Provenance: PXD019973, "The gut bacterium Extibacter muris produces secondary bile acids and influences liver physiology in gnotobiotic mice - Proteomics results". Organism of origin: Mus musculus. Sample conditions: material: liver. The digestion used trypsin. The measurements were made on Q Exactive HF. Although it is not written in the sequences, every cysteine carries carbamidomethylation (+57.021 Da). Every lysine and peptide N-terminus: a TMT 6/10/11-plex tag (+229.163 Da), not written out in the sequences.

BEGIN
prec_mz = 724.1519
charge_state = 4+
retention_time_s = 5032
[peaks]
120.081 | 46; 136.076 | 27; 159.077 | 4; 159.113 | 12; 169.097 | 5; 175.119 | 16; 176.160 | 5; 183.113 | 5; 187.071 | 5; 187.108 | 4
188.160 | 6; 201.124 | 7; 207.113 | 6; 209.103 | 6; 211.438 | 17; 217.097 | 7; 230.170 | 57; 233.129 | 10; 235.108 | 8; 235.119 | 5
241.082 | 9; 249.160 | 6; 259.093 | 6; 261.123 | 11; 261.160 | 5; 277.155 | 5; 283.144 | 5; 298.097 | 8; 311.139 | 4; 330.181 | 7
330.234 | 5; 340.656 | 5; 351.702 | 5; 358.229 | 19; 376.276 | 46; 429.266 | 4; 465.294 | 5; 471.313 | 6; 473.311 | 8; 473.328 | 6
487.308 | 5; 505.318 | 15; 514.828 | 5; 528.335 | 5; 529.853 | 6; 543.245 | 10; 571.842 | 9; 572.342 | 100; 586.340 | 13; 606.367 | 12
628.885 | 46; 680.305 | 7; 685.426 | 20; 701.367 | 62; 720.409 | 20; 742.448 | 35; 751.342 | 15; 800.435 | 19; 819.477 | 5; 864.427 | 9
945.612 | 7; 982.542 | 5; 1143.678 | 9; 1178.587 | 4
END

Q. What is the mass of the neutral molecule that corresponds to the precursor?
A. The calculation (m/z − 1.00728) × 4 returns 2892.578 Da.

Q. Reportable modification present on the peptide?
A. Nope.

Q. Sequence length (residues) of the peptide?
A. Residue count: 19.

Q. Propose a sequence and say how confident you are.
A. EKVNVDIINFGEEEVNTEK 0.99

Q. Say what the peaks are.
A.
- b6^2, 572.342
- intact tag, 230.170
- immonium F, 120.081
- y1, 376.276
- b7^2, 628.885
- b9^2, 742.448
- b8^2, 685.426
- y4, 720.409
- y2, 505.318
- y3, 606.367
- int(EE-H2O), 241.082
- b6, 1143.678
- int(EE), 259.093
- int(GE), 187.071
- b5^2, 514.828
- y4-H2O^2, 351.702
- y2-H2O, 487.308
- b4^2, 465.294
- y5, 819.477
- int(GE-CO), 159.077

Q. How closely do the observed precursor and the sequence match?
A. The computed m/z is 724.1495; the error is therefore +3.3 ppm.